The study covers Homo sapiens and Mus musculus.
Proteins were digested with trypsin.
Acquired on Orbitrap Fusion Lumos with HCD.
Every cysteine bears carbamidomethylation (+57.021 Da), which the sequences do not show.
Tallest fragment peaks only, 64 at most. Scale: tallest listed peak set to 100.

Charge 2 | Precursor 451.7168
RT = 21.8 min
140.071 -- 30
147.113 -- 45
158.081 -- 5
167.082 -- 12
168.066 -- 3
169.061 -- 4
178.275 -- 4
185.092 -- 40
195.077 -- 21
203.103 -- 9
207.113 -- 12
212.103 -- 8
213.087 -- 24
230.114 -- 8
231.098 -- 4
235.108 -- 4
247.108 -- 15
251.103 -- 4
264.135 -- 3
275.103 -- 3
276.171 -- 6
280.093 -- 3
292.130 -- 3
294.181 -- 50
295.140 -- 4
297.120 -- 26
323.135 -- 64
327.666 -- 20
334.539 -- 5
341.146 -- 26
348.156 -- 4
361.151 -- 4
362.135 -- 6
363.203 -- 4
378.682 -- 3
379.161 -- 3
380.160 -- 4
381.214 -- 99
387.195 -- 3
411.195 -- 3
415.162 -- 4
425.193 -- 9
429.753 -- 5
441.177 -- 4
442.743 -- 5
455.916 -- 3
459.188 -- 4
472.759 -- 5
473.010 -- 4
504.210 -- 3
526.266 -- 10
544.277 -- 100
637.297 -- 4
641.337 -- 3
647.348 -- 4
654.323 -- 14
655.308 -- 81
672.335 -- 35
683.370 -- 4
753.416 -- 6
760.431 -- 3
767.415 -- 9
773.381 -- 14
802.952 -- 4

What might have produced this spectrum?
ETQYSFK
Conf.: 0.99
Alternative assignments: none

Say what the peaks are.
{"147.113": "y1", "294.181": "y2", "381.214": "y3", "544.277": "y4", "672.335": "y5", "773.381": "y6", "387.195": "y6^2", "231.098": "b2", "276.171": "y2-H2O", "363.203": "y3-H2O", "526.266": "y4-H2O", "654.323": "y5-H2O", "655.308": "y5-NH3", "327.666": "y5-H2O^2", "378.682": "y6-NH3^2", "213.087": "b2-H2O", "341.146": "b3-H2O", "504.210": "b4-H2O", "203.103": "a2", "207.113": "int SF-CO", "212.103": "int TQ-H2O", "230.114": "int TQ", "235.108": "int SF", "251.103": "int YS", "264.135": "int QY-CO", "292.130": "int QY", "361.151": "int QYS-H2O", "379.161": "int QYS"}

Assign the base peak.
The peak at m/z 544.277 belongs to y4, i.e. the last 4 residues (YSFK), charge 1+.

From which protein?
Kinesin-like protein KIF23 (KIF23, Q02241, Homo sapiens), residues 70 to 76 (not unique: other genes encoding it, 1).